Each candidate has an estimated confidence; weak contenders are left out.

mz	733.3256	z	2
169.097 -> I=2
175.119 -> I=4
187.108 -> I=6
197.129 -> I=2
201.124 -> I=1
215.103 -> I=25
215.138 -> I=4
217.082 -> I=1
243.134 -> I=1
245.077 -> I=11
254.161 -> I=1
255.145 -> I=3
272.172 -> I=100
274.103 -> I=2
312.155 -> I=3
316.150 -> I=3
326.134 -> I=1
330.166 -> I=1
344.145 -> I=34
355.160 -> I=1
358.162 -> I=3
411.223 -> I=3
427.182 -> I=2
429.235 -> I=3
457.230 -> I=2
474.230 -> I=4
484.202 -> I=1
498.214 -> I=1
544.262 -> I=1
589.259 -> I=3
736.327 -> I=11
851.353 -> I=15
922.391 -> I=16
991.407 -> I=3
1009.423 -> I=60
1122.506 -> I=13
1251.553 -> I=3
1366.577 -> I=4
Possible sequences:
* VDEISADFDSDPR	0.99
Modified residues: none
Formula: C61H92N16O26
Bonds covered: 11 of 12
Species: Trichoplusia ni
Observed mass: 1464.637 Da
Peaks accounted for:
272.17 → y2
1009.42 → y9
344.15 → b3
215.10 → b2
922.39 → y8
851.35 → y7
1122.51 → y10
736.33 → y6
245.08 → int. DE
187.11 → a2
1366.58 → y12
474.23 → y4
215.14 → int. EI-CO
175.12 → y1
358.16 → int. DEI
589.26 → y5
429.24 → a4
255.15 → y2-NH3
316.15 → a3
312.16 → int. EIS-H2O
1251.55 → y11
991.41 → y9-H2O
274.10 → int. SAD
457.23 → b4
243.13 → int. EI
201.12 → int. IS
330.17 → int. EIS
326.13 → b3-H2O
254.16 → y2-H2O
217.08 → int. DE-CO
544.26 → b5

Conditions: The study covers Spodoptera frugiperda and Trichoplusia ni. Conditions of this sample: strain: High Five; material: cells; extract: tryptic peptides, high pH reversed-phase prefractionated; method: MaxQuant Andromeda peak list, HCD FTMS. Enzyme used for proteolysis: trypsin. Note that fragments of known charge are reported as if singly charged.